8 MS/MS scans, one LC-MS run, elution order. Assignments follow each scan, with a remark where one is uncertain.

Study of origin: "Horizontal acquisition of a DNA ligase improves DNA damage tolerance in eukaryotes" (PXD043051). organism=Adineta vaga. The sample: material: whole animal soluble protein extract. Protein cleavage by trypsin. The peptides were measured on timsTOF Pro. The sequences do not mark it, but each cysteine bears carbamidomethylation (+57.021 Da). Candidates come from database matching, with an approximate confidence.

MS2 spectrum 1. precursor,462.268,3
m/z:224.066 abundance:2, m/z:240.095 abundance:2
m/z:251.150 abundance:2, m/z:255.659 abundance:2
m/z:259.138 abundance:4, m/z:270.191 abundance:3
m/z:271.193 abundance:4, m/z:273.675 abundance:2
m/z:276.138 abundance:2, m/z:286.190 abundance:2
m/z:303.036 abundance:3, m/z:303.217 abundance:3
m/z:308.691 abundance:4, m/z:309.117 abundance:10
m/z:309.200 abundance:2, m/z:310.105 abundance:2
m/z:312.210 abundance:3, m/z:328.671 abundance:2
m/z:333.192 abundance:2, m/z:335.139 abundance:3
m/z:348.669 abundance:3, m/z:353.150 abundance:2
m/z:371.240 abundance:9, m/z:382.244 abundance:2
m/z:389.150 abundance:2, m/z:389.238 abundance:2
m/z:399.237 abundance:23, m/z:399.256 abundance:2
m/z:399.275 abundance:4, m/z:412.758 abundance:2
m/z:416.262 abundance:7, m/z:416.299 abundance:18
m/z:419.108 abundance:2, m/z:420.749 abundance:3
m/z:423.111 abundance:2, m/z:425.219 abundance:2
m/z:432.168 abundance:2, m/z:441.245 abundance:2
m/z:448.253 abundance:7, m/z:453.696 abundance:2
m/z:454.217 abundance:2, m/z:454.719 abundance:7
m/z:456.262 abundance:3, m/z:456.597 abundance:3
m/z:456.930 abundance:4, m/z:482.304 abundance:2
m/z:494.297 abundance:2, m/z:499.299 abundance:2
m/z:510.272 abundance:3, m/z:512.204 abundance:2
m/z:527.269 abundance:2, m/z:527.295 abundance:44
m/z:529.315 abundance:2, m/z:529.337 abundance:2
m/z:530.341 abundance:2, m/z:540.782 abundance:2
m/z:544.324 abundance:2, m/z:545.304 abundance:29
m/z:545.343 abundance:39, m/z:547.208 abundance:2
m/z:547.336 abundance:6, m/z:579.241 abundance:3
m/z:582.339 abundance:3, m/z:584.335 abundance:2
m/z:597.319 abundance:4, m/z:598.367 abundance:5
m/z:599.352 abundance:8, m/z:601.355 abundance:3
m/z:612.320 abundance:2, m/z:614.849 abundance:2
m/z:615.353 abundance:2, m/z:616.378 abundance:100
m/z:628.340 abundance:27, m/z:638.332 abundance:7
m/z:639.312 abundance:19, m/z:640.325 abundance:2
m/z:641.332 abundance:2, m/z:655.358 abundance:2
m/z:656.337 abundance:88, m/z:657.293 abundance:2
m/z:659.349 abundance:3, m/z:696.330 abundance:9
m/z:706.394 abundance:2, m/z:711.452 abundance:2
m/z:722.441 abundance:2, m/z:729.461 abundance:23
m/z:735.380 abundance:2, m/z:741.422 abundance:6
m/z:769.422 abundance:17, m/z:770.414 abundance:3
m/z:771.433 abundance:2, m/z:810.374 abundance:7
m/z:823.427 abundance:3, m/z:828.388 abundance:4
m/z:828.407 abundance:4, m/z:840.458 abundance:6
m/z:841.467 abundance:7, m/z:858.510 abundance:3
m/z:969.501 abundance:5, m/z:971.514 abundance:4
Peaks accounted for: none
Plausible peptides: no confident match

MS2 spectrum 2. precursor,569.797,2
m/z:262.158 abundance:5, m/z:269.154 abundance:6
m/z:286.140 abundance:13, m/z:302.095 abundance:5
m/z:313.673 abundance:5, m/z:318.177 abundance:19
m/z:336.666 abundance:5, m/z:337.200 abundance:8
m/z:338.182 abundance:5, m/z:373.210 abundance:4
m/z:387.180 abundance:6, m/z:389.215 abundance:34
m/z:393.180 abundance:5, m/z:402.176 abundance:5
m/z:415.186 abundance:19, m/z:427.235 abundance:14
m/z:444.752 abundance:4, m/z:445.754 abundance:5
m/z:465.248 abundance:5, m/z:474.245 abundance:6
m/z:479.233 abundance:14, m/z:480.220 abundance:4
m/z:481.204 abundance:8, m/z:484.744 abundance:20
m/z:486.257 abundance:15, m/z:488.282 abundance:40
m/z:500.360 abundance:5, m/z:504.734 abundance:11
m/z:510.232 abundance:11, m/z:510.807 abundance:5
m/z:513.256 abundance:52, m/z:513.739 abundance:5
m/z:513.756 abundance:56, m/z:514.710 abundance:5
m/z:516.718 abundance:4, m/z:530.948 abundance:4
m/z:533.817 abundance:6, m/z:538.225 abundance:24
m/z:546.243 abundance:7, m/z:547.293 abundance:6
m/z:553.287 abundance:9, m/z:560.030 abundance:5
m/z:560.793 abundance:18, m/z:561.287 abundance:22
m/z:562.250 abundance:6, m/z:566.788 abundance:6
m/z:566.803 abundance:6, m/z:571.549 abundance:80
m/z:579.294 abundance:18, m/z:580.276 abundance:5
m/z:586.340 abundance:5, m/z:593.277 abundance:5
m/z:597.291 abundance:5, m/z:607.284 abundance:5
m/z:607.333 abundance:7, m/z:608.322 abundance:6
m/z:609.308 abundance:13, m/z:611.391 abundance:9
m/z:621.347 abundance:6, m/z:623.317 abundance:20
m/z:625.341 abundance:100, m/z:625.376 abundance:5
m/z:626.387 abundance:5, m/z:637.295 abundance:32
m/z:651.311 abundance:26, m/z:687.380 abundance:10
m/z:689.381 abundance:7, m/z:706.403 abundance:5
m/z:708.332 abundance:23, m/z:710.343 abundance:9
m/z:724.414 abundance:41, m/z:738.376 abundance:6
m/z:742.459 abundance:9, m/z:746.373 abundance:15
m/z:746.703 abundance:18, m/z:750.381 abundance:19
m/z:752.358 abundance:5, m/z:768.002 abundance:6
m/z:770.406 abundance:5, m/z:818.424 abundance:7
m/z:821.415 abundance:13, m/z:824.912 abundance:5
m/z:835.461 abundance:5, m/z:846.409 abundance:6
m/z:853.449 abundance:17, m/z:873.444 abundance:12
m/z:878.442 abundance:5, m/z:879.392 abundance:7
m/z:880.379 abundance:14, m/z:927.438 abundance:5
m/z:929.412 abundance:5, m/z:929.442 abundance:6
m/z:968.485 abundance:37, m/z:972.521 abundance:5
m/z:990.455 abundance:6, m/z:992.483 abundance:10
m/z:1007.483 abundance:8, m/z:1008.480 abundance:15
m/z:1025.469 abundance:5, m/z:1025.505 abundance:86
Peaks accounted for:
286.140 b(3)
318.177 y(3)
389.215 y(4)
415.186 b(4)
427.235 y(8)^2
465.248 int. EVHV
481.204 int. DEVH
484.744 y(9)^2
488.282 y(5)
504.734 y(10)-NH3^2
513.256 y(10)^2
513.756 y(10)^2 13C
560.793 p-H2O^2
561.287 p-NH3^2
608.322 y(6)-NH3
623.317 a(6)
625.341 y(6)
651.311 b(6)
724.414 y(7)
750.381 b(7)
821.415 b(8)
853.449 y(8)
878.442 b(9)
968.485 y(9)
992.483 b(10)
1007.483 y(10)-H2O
1008.480 y(10)-NH3
1025.505 y(10)
Plausible peptides:
1. IGDEVHVAGNK: confident
Share of listed intensity explained: 54%
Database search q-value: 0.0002
Residues whose order the peaks leave open: none

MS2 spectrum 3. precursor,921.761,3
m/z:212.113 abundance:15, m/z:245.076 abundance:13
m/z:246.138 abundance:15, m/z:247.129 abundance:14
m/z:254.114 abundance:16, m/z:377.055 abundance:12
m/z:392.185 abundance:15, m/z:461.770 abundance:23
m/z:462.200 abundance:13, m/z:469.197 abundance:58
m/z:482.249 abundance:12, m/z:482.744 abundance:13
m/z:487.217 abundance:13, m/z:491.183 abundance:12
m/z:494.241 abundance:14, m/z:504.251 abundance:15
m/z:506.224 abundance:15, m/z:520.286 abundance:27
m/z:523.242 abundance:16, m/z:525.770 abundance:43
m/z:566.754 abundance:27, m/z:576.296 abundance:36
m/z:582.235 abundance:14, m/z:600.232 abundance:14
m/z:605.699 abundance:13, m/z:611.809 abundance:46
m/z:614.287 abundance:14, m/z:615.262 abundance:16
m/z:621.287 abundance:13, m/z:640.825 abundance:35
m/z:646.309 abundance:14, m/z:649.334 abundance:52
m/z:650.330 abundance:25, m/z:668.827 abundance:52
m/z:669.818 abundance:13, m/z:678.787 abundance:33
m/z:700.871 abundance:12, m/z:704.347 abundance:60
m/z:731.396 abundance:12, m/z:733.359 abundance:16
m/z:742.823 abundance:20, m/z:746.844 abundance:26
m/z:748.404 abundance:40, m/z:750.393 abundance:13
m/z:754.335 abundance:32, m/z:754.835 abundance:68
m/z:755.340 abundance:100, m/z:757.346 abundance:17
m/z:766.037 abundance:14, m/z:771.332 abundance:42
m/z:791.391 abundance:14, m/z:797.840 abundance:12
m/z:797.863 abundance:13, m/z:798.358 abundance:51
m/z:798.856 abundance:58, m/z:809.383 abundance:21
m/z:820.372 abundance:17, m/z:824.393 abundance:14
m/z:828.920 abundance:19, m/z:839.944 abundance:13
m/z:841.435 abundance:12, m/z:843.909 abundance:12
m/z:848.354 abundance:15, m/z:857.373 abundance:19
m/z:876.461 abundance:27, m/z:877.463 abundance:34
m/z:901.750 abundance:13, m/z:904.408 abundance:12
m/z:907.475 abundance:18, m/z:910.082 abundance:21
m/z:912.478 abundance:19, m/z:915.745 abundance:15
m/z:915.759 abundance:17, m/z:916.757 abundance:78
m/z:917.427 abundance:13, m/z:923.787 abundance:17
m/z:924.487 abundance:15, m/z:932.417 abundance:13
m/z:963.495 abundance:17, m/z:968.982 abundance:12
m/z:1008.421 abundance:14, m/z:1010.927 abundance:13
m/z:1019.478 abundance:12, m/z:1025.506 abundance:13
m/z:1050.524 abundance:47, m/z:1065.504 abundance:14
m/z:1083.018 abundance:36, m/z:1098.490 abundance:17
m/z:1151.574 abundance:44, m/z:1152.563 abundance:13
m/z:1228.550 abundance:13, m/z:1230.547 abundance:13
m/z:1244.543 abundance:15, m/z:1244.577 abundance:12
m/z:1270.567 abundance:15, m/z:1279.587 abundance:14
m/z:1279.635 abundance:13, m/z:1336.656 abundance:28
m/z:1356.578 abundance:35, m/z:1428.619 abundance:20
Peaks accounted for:
469.197 b(4)
482.249 y(8)^2
520.286 y(4)
525.770 y(9)^2
576.296 y(10)^2
600.232 b(5)
611.809 y(11)^2
649.334 y(5)
668.827 y(13)^2
678.787 b(11)^2
704.347 y(14)^2
742.823 b(13)^2
748.404 y(6)
771.332 b(14)^2
797.840 b(15)-H2O^2
824.393 y(16)-H2O^2
857.373 b(16)^2
876.461 y(7)
915.759 p-H2O^3
963.495 y(8)
1025.506 y(19)^2
1050.524 y(9)
1098.490 b(9)
1151.574 y(10)
1279.635 y(12)
1336.656 y(13)
1356.578 b(11)
Plausible peptides:
1. ELD(-h2o)EMNDRLEEAGGATSSQVEMNKK: doubtful
2. ELDE(-h2o)MNDRLEEAGGATSSQVEMNKK: doubtful
3. EIDE(-h2o)MNDRLEEAGGATSSQVEMNKK: doubtful
4. E(-h2o)LDEMNDRLEEAGGATSSQVEMNKK: doubtful

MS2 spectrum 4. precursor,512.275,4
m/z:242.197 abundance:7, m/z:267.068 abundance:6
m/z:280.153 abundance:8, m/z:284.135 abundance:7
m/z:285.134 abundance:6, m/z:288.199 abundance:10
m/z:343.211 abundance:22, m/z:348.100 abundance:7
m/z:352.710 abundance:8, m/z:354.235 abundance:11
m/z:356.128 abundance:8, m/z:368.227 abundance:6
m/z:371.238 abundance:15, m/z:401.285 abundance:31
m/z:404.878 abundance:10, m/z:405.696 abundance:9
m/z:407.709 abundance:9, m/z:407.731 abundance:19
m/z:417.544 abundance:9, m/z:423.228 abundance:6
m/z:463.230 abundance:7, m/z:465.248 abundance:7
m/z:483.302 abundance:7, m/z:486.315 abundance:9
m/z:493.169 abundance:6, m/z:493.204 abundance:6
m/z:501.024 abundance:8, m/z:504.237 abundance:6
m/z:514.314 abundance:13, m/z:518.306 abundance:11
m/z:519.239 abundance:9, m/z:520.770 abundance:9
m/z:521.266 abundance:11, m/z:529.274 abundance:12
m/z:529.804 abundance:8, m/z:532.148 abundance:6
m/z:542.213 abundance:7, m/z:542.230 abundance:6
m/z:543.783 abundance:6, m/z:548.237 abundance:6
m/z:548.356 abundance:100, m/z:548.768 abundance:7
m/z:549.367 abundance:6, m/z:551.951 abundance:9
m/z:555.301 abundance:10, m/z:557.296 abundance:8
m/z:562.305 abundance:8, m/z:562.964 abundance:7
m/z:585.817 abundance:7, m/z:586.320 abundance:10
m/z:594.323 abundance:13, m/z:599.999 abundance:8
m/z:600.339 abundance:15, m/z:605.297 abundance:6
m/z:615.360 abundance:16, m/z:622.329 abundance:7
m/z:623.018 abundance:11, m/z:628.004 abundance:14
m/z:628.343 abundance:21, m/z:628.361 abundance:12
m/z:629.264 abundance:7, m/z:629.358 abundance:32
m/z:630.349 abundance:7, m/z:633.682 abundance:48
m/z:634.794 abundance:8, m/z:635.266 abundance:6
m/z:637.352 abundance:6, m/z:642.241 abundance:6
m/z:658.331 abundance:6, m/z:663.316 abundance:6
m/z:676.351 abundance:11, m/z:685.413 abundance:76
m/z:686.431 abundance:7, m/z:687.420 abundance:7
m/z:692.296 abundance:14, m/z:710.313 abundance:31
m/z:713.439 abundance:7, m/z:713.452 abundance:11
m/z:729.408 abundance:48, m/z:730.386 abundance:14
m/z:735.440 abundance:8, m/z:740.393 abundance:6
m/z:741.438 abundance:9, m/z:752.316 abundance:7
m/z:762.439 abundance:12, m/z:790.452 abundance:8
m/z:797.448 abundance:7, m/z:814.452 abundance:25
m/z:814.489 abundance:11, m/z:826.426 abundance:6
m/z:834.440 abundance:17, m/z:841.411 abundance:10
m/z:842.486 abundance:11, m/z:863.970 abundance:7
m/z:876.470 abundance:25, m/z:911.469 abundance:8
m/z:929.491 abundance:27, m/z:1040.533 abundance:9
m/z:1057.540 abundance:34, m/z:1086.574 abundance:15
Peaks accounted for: none
Plausible peptides: no peptide assigned

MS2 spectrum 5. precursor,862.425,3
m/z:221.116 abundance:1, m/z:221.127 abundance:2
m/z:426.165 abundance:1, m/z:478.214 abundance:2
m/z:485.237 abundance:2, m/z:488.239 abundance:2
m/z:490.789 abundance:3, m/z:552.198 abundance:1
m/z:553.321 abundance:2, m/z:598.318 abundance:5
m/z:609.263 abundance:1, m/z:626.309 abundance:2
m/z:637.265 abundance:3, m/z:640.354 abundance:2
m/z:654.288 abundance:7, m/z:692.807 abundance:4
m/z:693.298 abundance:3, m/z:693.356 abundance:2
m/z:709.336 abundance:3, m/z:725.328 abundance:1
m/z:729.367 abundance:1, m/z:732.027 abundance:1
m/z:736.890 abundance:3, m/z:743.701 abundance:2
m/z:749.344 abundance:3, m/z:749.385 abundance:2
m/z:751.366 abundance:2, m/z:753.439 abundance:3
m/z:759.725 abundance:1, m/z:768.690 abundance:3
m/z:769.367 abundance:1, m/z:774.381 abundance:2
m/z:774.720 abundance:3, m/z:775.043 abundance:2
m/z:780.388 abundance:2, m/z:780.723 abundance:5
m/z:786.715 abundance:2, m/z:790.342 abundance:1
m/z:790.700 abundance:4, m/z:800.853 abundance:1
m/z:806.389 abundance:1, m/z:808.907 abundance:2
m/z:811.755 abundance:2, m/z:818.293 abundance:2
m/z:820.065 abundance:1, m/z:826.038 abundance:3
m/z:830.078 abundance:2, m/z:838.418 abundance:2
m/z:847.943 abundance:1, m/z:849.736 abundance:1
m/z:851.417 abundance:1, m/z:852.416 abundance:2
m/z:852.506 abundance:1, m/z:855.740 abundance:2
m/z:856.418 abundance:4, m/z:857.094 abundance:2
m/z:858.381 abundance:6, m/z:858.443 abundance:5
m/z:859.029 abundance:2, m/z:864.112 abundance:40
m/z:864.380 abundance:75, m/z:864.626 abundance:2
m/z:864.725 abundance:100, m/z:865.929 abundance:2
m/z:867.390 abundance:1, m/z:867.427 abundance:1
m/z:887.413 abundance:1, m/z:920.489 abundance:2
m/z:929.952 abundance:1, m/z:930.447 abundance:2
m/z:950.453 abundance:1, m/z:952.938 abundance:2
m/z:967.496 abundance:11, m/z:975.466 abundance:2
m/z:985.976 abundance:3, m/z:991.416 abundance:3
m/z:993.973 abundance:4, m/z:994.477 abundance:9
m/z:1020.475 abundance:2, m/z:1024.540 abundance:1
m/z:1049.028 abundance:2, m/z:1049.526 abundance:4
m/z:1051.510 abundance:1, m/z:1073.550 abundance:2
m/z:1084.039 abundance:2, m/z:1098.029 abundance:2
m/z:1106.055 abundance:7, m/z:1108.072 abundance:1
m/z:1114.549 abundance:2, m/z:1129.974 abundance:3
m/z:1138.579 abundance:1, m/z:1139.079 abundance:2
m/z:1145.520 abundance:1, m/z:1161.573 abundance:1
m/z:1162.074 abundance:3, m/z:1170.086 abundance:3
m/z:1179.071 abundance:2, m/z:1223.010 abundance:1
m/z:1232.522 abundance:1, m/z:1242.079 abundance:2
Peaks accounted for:
485.237 b(4)
490.789 y(8)^2
553.321 y(4)
598.318 b(5)
640.354 y(5)
743.701 y(18)^3
753.439 y(6)
786.715 y(19)^3
852.506 y(7)
856.418 p-H2O^3
865.929 y(14)^2
930.447 y(15)^2
994.477 y(16)^2
1106.055 y(18)-H2O^2
Plausible peptides:
1. INEQIQES(fo)CQAFEQVLSQLHR: doubtful

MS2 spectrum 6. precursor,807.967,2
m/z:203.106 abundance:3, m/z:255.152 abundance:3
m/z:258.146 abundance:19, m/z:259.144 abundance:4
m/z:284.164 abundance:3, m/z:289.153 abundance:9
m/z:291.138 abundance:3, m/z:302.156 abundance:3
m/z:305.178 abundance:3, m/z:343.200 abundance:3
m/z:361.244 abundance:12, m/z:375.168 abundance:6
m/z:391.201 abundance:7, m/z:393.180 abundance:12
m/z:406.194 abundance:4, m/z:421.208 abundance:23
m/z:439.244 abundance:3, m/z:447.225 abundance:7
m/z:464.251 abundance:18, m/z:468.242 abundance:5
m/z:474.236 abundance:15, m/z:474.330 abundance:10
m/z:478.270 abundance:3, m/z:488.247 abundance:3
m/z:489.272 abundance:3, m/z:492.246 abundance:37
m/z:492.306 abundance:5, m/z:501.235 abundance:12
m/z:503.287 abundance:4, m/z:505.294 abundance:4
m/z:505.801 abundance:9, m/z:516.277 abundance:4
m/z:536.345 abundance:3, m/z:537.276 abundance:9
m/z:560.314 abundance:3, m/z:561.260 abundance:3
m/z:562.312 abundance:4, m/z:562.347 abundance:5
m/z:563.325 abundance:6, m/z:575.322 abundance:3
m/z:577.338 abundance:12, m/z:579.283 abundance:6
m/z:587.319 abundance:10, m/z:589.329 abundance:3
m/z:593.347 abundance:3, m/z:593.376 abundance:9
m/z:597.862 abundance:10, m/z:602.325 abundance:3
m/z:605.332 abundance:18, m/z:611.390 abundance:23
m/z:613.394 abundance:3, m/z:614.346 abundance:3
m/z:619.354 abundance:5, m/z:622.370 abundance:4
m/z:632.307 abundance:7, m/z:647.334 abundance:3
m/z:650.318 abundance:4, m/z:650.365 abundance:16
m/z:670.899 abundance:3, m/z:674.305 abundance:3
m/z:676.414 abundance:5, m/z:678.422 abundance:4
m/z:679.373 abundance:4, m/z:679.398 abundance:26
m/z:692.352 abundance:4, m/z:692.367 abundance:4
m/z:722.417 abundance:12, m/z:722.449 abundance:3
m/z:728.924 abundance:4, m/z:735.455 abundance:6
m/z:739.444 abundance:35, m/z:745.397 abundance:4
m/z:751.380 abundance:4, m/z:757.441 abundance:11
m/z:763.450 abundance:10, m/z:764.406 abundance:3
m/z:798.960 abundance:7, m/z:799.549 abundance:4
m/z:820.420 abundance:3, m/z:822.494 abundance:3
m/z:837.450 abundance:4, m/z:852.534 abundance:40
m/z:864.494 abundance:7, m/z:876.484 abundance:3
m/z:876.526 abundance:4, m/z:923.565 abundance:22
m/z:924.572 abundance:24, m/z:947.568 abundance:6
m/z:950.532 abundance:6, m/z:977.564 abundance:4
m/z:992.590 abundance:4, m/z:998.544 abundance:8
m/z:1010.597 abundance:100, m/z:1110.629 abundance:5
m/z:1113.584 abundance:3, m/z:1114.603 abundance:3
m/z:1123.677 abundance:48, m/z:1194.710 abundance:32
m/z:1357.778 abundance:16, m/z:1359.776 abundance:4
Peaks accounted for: none
Plausible peptides: no reliable match

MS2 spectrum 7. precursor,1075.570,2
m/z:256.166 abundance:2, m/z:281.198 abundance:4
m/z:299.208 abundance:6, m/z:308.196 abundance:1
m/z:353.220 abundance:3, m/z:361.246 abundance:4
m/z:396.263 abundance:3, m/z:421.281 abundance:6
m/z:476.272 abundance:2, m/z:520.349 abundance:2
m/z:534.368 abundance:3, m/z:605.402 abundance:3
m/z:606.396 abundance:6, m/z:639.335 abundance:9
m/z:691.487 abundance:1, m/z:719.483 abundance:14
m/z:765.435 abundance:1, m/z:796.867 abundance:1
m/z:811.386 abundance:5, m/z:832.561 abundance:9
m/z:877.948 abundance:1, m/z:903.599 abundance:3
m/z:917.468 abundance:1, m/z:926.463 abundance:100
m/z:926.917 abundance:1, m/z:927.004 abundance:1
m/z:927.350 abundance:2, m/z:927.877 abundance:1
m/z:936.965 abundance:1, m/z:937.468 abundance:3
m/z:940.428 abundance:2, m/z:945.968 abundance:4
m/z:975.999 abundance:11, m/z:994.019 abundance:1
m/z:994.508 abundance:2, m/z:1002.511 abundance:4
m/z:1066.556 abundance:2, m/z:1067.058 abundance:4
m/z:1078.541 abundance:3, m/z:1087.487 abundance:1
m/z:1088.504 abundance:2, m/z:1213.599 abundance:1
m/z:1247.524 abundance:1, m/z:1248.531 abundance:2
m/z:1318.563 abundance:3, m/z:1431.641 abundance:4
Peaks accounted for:
281.198 b(3)-H2O
299.208 b(3)
396.263 b(4)
606.396 b(6)
691.487 a(7)
719.483 b(7)
832.561 b(8)
903.599 b(9)
Plausible peptides:
1. AKVPPLIIACFEGDYDVIK picked at isotope +2: leaning

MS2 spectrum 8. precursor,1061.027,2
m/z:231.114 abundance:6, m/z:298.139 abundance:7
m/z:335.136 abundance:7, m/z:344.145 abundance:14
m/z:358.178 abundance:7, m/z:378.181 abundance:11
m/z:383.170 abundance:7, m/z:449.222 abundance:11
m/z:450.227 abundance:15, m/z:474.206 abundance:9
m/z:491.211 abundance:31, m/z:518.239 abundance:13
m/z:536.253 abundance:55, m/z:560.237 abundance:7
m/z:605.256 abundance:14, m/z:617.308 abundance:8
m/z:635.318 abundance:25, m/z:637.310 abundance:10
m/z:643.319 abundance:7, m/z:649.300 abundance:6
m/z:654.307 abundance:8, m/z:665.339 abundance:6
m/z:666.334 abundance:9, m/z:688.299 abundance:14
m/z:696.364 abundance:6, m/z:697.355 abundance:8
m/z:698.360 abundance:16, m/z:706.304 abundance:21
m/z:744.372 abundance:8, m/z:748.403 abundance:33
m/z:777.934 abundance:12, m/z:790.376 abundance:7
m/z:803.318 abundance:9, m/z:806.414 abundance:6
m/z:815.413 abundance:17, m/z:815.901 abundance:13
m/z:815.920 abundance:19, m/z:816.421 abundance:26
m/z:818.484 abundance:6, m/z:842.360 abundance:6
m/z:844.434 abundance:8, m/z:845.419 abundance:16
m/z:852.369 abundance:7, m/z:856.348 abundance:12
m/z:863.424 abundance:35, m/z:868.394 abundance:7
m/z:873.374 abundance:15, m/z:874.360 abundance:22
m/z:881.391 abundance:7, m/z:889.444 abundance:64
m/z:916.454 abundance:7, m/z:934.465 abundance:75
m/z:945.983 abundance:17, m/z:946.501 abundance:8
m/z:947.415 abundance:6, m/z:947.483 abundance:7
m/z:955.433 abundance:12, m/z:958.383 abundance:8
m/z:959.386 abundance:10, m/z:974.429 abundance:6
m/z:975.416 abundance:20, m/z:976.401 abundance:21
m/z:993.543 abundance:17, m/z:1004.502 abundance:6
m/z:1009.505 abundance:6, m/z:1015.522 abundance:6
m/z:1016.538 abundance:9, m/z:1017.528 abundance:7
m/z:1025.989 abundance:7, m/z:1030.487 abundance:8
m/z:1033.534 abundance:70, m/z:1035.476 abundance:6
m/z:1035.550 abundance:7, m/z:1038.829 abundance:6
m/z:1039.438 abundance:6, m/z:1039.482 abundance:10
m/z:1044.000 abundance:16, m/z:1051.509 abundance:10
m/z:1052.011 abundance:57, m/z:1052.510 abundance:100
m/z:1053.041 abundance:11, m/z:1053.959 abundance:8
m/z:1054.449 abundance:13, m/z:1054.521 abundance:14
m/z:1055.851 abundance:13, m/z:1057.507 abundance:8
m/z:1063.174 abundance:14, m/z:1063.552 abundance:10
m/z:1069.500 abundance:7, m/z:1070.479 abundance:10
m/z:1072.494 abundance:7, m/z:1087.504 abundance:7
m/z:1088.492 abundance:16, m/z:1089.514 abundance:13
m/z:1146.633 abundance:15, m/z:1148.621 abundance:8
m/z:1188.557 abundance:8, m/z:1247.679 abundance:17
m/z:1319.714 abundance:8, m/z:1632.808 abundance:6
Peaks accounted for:
344.145 b(3)
378.181 y(3)
449.222 y(4)
491.211 b(4)
518.239 y(5)-H2O
536.253 y(5)
605.256 b(5)
617.308 y(6)-H2O
635.318 y(6)
688.299 b(6)-H2O
706.304 b(6)
748.403 y(7)
803.318 b(7)
815.901 y(16)^2
845.419 y(8)-H2O
856.348 b(8)-H2O
863.424 y(8)
874.360 b(8)
889.444 y(17)^2
916.454 y(9)-H2O
934.465 y(9)
945.983 y(18)^2
947.415 a(9)
958.383 b(9)-NH3
975.416 b(9)
1015.522 y(10)-H2O
1033.534 y(10)
1052.011 p-H2O^2
1052.510 p-NH3^2
1070.479 b(10)-H2O
1088.492 b(10)
1146.633 y(11)
1247.679 y(12)
Plausible peptides:
1. DDLFNTN(-nh3)ATIVADLVSACAK: tentative